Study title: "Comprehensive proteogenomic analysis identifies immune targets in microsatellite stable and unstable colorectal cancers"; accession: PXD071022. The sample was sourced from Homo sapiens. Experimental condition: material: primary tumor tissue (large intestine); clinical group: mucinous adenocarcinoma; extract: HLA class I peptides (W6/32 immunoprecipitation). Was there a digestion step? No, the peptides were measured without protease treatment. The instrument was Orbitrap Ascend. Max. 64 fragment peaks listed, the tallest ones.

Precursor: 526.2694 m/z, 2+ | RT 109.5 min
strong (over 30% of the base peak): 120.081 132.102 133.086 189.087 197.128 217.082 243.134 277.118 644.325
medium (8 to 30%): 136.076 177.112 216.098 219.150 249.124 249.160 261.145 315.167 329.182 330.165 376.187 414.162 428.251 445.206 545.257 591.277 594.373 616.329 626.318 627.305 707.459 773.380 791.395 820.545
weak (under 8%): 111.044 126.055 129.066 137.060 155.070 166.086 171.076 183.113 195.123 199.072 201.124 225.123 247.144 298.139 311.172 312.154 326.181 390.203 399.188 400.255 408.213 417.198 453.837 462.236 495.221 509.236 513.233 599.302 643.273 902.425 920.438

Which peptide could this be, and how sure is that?
SEISQVFEI (very strong)

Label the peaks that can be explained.
ion	m/z
imm(F)	120.081
y1	132.102
int(IS-18)	183.113
a2	189.087
b2-18	199.072
int(IS)	201.124
int(SQ)	216.098
b2	217.082
int(VF-28)	219.150
y2-18	243.134
int(VF)	247.144
int(FE-28)	249.124
y2	261.145
int(FE)	277.118
int(ISQ-18)	311.172
b3-18	312.154
int(SQV)	315.167
int(ISQ)	329.182
b3	330.165
int(VFE)	376.187
y3-18	390.203
b4-18	399.188
y3	408.213
b4	417.198
int(ISQV)	428.251
int(SQVF)	462.236
b5	545.257
a6	616.329
b6-18	626.318
b6-17	627.305
b6	644.325
b7-18	773.380
b7	791.395
b8-18	902.425
b8	920.438

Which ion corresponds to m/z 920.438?
The peak at m/z 920.438 is assigned to b8, which represents the first 8 residues (SEISQVFE), charge 1+.

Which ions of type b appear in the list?
b2, b3, b4, b5, b6, b7 and b8.